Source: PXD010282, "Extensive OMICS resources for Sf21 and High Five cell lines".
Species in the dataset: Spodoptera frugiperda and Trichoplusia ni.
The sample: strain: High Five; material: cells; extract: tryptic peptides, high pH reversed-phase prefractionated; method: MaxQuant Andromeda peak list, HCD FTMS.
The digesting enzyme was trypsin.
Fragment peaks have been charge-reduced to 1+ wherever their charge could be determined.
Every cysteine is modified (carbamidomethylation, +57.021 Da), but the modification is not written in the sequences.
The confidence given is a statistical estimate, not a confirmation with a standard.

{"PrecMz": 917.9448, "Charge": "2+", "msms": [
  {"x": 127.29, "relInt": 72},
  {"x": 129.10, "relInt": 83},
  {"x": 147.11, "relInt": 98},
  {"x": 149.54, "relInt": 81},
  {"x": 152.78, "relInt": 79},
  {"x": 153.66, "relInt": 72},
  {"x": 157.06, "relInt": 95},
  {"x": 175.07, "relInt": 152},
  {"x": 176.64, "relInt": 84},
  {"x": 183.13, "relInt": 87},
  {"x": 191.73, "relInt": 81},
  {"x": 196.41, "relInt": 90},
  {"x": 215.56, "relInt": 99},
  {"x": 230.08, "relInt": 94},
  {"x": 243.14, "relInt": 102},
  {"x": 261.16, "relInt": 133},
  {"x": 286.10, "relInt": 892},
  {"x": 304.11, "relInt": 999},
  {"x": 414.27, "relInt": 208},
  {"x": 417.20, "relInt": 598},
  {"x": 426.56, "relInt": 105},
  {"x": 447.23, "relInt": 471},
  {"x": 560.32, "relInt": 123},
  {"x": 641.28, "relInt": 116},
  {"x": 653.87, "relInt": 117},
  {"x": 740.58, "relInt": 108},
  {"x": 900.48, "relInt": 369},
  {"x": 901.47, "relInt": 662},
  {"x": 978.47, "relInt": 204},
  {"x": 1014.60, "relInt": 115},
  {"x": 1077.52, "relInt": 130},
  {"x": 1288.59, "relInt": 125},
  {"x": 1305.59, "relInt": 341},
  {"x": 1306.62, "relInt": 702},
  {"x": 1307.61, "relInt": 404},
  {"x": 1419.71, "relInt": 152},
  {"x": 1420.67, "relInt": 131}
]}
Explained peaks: [(147.11, "y1"), (261.16, "y2"), (447.23, "y3"), (560.32, "y4"), (978.47, "y8"), (1077.52, "y9"), (1305.59, "y11"), (175.07, "b2"), (304.11, "b3"), (417.20, "b4"), (129.10, "y1-H2O"), (1288.59, "y11-NH3"), (157.06, "b2-H2O"), (286.10, "b3-H2O"), (243.14, "EL internal")]
Leading candidate: SSELINNVSDTN(+0.98)IWNK (good, 95%)
Mods: deamidation on N12
Formula: C78H123N21O30
Matched intensity: 53%
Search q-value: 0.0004
Neutral mass: 1833.875 Da